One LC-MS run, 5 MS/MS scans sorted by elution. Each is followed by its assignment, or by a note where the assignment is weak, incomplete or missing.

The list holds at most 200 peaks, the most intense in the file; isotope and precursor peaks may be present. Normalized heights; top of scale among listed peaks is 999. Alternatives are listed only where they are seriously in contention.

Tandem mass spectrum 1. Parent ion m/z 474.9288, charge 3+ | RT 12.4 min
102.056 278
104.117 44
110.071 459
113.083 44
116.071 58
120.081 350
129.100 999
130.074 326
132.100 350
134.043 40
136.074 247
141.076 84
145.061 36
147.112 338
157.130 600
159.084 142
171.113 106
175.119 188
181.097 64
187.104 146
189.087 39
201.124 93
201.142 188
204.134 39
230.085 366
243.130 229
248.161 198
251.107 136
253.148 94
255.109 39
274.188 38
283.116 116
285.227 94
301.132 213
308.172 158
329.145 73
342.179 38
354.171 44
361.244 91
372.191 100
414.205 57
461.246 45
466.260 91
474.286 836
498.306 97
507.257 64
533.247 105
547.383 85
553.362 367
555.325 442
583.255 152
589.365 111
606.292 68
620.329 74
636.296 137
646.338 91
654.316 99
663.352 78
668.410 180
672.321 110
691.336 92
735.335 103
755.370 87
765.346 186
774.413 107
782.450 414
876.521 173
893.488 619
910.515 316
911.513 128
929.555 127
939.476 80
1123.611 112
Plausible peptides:
1. IADGGVQNIGHITK (0.99)
Molecular formula: C61H103N19O20
Matched intensity: 30%
Identified fragments: 110.07 -> Imm-H, 116.07 -> y2-NH3++, 147.11 -> y1+, 248.16 -> y2+, 308.17 -> internal IGH, 329.15 -> internal DGGV, 342.18 -> internal VQN, 361.24 -> y3+, 414.21 -> b5+, 498.31 -> y4+, 555.33 -> y5+, 646.34 -> y13-H2O++, 668.41 -> y6+, 755.37 -> b8+, 782.45 -> y7+, 893.49 -> y8-NH3+, 910.52 -> y8+, 911.51 -> y8+ isotope, 1123.61 -> y11+

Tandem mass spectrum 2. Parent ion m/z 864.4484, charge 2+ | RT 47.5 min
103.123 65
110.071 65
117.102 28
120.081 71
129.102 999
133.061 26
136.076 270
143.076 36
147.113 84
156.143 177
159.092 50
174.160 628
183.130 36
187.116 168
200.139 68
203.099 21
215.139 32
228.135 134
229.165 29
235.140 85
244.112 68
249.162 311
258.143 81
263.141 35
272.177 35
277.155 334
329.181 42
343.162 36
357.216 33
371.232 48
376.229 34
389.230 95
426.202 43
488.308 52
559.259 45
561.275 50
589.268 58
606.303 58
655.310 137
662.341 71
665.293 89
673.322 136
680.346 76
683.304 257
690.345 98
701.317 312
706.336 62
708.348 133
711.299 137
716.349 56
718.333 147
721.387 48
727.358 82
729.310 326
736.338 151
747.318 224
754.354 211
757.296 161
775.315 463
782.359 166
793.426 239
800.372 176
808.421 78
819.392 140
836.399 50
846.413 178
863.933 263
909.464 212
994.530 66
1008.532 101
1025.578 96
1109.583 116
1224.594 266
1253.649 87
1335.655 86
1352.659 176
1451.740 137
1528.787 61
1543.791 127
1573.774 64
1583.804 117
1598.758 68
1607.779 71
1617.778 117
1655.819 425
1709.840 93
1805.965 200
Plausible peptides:
1. IYVQDTVYEEVLEK (0.90)
Molecular formula: C79H122N16O27
Matched intensity: 28%
Identified fragments: 129.10 -> y1-H2O+, 136.08 -> Imm-Y, 147.11 -> y1+, 249.16 -> a2+, 258.14 -> y2-H2O+, 277.16 -> b2+, 371.23 -> y3-H2O+, 376.23 -> b3+, 488.31 -> y4+, 909.46 -> y7+, 1008.53 -> y8+, 1109.58 -> y9+, 1224.59 -> y10+, 1335.66 -> y11-NH3+, 1352.66 -> y11+, 1451.74 -> y12+

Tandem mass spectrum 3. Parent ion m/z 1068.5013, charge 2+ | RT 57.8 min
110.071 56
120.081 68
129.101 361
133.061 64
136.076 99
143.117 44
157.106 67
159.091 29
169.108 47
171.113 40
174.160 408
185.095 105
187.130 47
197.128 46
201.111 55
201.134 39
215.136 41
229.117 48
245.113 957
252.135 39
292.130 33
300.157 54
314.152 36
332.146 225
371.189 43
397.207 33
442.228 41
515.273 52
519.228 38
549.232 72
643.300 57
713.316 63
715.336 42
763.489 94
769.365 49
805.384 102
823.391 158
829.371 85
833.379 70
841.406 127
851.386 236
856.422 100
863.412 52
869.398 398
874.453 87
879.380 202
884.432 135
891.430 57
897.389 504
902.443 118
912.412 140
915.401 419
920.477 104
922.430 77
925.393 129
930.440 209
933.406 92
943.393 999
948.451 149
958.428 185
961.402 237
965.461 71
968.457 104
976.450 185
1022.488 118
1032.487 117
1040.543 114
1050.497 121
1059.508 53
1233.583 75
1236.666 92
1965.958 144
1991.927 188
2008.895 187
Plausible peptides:
1. GIEAAGGSADIYQVEETLSPE (0.80)
Identified fragments: 136.08 -> Imm-Y, 143.12 -> a2+, 171.11 -> b2+, 245.11 -> y2+, 300.16 -> b3+, 332.15 -> y3+, 371.19 -> b4+, 442.23 -> b5+, 643.30 -> b8+, 829.37 -> b10+, 1059.51 -> parent-H2O++, 1233.58 -> b13+

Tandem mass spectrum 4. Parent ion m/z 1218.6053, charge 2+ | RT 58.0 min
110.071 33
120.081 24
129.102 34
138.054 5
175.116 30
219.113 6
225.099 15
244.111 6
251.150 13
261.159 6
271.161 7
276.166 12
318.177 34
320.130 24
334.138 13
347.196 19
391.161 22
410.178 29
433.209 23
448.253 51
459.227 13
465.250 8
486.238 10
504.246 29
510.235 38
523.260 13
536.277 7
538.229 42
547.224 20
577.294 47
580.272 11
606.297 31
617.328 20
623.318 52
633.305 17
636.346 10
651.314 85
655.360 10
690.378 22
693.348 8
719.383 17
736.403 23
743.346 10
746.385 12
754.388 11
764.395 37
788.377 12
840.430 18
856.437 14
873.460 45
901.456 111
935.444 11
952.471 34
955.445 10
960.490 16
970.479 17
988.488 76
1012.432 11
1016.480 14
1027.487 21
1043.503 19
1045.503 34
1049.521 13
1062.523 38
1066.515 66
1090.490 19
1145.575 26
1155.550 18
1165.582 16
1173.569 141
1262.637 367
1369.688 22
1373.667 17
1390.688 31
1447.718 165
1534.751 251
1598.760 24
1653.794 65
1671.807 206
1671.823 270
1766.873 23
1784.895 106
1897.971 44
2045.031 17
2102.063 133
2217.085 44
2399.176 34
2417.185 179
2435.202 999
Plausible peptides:
1. FADGFLIHSGQPVNDFIETATR with an M+1 precursor (0.99)
Molecular formula: C110H163N29O34
Matched intensity: 78%
Identified fragments: 110.07 -> Imm-H, 120.08 -> Imm-F, 219.11 -> b2+, 225.10 -> internal HS, 251.15 -> internal IH, 261.16 -> internal FL, 276.17 -> y2+, 334.14 -> b3+, 391.16 -> b4+, 410.18 -> internal HSGQ, 433.21 -> internal DGFL, 448.25 -> y4+, 510.24 -> a5+, 538.23 -> b5+, 577.29 -> y5+, 623.32 -> a6+, 633.31 -> b6-H2O+, 651.31 -> b6+, 690.38 -> y6+, 736.40 -> a7+, 746.39 -> b7-H2O+, 764.40 -> b7+, 873.46 -> a8+, 901.46 -> b8+, 935.44 -> y8-NH3+, 952.47 -> y8+, 960.49 -> a9+, 970.48 -> b9-H2O+, 988.49 -> b9+, 1045.50 -> b10+, 1066.52 -> y9+, 1145.58 -> a11+, 1155.55 -> b11-H2O+, 1165.58 -> y10+, 1173.57 -> b11+, 1262.64 -> y11+, 1369.69 -> b13+, 1373.67 -> y12-NH3+, 1390.69 -> y12+, 1447.72 -> y13+, 1534.75 -> y14+, 1598.76 -> b15+, 1653.79 -> y15-H2O+, 1671.81 -> y15+, 1766.87 -> y16-H2O+, 1784.90 -> y16+, 1897.97 -> y17+, 2045.03 -> y18+, 2102.06 -> y19+, 2217.09 -> y20+, 2435.20 -> parent+

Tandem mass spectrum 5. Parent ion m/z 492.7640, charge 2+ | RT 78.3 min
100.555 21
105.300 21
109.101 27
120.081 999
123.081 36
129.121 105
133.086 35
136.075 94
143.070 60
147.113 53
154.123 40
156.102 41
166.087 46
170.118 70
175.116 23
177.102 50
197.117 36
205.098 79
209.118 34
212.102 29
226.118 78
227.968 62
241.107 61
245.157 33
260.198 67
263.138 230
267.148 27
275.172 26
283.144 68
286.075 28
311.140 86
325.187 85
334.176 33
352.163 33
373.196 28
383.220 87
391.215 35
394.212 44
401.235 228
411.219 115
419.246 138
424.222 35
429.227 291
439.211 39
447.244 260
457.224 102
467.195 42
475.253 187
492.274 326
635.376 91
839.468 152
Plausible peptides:
1. FYLINAPF (0.55)
Identified fragments: 120.08 -> Imm-F, 136.08 -> Imm-Y, 166.09 -> y1+, 263.14 -> y2+, 283.14 -> a2+, 311.14 -> b2+, 334.18 -> y3+, 424.22 -> b3+

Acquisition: The peptides come from proteins digested with trypsin.